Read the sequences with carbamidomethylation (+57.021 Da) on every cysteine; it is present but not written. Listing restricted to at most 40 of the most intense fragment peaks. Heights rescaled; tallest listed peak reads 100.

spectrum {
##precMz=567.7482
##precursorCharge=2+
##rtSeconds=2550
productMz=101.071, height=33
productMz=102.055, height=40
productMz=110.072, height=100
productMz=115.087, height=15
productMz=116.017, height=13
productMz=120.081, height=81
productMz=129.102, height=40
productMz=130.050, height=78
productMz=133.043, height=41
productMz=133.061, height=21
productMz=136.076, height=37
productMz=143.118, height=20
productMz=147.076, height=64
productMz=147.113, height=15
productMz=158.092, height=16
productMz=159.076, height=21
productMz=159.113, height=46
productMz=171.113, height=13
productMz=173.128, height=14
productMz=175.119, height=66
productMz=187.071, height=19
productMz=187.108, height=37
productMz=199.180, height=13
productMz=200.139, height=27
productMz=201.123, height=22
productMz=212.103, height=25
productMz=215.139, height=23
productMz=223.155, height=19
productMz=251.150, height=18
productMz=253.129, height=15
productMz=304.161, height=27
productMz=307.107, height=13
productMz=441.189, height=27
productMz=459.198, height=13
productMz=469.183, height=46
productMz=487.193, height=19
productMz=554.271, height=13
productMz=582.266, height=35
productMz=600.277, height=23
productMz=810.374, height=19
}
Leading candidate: EGYHLLDCQ (confidence 99%)
Modifications: only the fixed ones
Monoisotopic mass: 1133.4812 Da
Cleavages seen: 5 of 8
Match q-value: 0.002
Source protein: Ferric uptake regulation protein (fur, Q55244)
Protein's organism: Synechococcus elongatus
Observed mass: 1133.482 Da
Order not shown by the fragments: E1-G2, Y3-H4, L6-D7
Interpreted peaks:
Imm-H 110.07
y1-NH3 130.05
y1 147.08
b4-H2O 469.18
Imm-C(cam) 133.04
a1 102.06
Imm-Y 136.08
b5-H2O 582.27
Imm-Q 101.07
b5 600.28
a2 159.08
b2 187.07
internal HL-CO 223.16
b7-H2O 810.37
b4 487.19
internal HL 251.15
y2 307.11
a4 459.20

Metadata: Derived from Synechococcus elongatus PCC 7942 = FACHB-805. Conditions of this sample: strain: PCC 7942; material: isolated thylakoid membranes; genotype: wild type; medium: BG11; treatment: growth light (40 µmol photons m-2 s-1); time: 14 days. The enzyme used for digestion was trypsin. Which instrument? Q Exactive.